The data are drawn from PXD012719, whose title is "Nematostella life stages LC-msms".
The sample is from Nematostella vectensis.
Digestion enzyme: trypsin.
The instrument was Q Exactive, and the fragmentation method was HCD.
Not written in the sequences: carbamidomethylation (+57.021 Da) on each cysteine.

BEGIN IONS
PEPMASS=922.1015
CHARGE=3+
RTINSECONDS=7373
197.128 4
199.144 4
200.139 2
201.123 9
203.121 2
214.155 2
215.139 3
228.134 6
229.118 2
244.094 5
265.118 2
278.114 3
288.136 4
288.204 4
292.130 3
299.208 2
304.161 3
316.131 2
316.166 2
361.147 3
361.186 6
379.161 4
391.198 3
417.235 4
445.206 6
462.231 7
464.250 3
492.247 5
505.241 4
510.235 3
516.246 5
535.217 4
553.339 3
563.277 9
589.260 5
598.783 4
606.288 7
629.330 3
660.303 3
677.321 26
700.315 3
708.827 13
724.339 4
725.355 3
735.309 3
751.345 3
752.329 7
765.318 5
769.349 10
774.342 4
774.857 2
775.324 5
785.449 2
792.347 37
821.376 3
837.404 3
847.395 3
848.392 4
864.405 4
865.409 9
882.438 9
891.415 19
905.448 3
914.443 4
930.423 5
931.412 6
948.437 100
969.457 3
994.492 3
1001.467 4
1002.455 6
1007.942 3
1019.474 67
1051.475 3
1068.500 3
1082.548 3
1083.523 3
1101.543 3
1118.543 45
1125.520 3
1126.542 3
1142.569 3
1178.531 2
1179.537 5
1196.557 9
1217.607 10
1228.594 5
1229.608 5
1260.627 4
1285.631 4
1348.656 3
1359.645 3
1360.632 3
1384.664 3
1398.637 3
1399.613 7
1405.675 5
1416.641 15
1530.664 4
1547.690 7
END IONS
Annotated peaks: 948.44 (y(9)) | 1019.47 (y(10)) | 1118.54 (y(11)) | 792.35 (y(7)) | 677.32 (y(6)) | 891.42 (y(8)) | 1416.64 (b(13)) | 769.35 (b(6)) | 1217.61 (y(12)) | 563.28 (y(5)) | 865.41 (b(7)-NH3) | 882.44 (b(7)) | 1196.56 (b(11)) | 1547.69 (b(14)) | 1399.61 (b(13)-NH3) | 752.33 (b(6)-NH3) | 462.23 (y(4)) | 606.29 (b(5)) | 361.19 (y(3)) | 1002.46 (y(10)-NH3) | 931.41 (y(9)-NH3) | 445.21 (y(4)-NH3) | 228.13 (int. NL) | 1405.68 (y(14)) | 492.25 (b(4)) | 1179.54 (b(11)-NH3) | 775.32 (y(7)-NH3) | 930.42 (y(9)-H2O) | 244.09 (int. GEG) | 589.26 (b(5)-NH3) | 199.14 (int. VV) | 1530.66 (b(14)-NH3) | 505.24 (int. NLNY) | 774.34 (y(7)-H2O) | 288.14 (int. GMV) | 379.16 (b(3)) | 1001.47 (y(10)-H2O) | 1068.50 (b(9)) | 751.35 (b(6)-H2O) | 510.24 (y(10)++) | 1348.66 (y(13)) | 391.20 (int. LNY) | 1125.52 (b(10)) | 464.25 (a(4)) | 1398.64 (b(13)-H2O) | 304.16 (y(2)) | 1051.48 (b(9)-NH3) | 292.13 (int. GAY) | 361.15 (b(3)-H2O) | 278.11 (int. NY) | 265.12 (b(2)) | 200.14 (int. NL-CO)
Top hit: YTNLNYIGEGAYGMVVAGVDNTTGER
Confidence: 99%
Alternative assignments: none in contention
Modified residues: none
Molecular formula: C119H182N32O42S
Calculated monoisotopic mass: 2763.2810 Da
Share of listed intensity explained: 76%
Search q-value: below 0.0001
Protein: Mitogen-activated protein kinase (NEMVEDRAFT_v1g116697, A7SFQ0)
Protein positions: 21-46
Organism: Nematostella vectensis
Measured neutral mass: 2763.283 Da
Order not fixed by the main ion series: Y1-T2, G8-E9, E25-R26